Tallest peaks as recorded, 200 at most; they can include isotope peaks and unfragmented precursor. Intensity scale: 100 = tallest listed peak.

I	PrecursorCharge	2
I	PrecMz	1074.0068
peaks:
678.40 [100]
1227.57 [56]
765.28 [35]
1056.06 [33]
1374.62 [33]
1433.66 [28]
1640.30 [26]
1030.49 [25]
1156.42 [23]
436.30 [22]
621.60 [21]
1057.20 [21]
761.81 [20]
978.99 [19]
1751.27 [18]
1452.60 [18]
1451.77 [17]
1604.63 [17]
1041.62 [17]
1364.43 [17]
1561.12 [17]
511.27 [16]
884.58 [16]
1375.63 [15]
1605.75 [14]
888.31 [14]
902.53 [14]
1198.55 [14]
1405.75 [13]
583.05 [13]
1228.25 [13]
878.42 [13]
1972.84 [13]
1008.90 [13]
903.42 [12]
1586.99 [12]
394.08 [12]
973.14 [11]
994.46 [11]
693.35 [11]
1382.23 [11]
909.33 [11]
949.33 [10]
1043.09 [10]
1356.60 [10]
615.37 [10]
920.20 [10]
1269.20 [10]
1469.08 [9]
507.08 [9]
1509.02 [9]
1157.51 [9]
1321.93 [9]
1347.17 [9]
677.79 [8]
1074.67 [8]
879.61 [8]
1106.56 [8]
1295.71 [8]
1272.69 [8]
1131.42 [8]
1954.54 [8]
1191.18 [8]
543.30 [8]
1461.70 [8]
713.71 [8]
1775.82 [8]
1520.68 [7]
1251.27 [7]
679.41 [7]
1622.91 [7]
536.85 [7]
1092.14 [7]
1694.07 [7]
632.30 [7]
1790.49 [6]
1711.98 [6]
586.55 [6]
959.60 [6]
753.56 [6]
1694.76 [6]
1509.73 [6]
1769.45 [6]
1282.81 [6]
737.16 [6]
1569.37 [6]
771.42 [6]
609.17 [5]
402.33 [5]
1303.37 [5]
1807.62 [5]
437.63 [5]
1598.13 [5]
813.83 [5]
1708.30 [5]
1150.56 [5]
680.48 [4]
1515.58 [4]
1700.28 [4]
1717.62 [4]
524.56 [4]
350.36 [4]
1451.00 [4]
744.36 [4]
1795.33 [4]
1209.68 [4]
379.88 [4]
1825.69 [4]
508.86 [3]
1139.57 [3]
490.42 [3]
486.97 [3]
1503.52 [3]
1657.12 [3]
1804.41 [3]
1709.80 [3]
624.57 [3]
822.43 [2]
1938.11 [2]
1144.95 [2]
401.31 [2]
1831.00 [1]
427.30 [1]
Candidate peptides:
  AGTLSITEFADM(diox)LSGNAGGFR (probable)
Elemental formula: C91H143N25O33S | Calculated monoisotopic mass: 2146.0001 Da | Matched intensity: 36% | Backbone bonds with an ion: 13 of 20 | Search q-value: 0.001 | Organism: Homo sapiens | Neutral mass: 2145.999 Da | Order not shown by the fragments: A1-T3, L4-I6, T7-E8, G15-N16
Peak assignments:
ion	m/z
y4	436.30
y5	507.08
y7	678.40
y8	765.28
y9	878.42
y10	1041.62
y11	1156.42
y12	1227.57
y13	1374.62
y15	1604.63
y18++	959.60
b6	543.30
b11	1106.56
b17	1711.98
b19	1825.69
b20	1972.84
y11-NH3	1139.57
y12-H2O	1209.68
y13-H2O	1356.60
b9-H2O	902.53
b14-H2O	1451.77
b17-NH3	1694.76
a5	402.33
y7 iso1	679.41
y9 iso1	879.61
y11 iso1	1157.51
y13 iso1	1375.63
y15 iso1	1605.75

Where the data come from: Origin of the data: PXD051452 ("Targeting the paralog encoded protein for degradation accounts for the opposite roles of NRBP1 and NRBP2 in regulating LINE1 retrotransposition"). The analysed material came from Homo sapiens. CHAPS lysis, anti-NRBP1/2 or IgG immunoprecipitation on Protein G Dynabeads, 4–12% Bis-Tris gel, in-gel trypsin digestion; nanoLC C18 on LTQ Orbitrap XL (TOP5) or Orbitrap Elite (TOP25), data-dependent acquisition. Experimental condition: strain: MCF-7; material: cells; extract: immunoprecipitate, in-gel trypsin digest. Protease: trypsin. Low-resolution MS/MS; allow 0.5 m/z on fragment masses.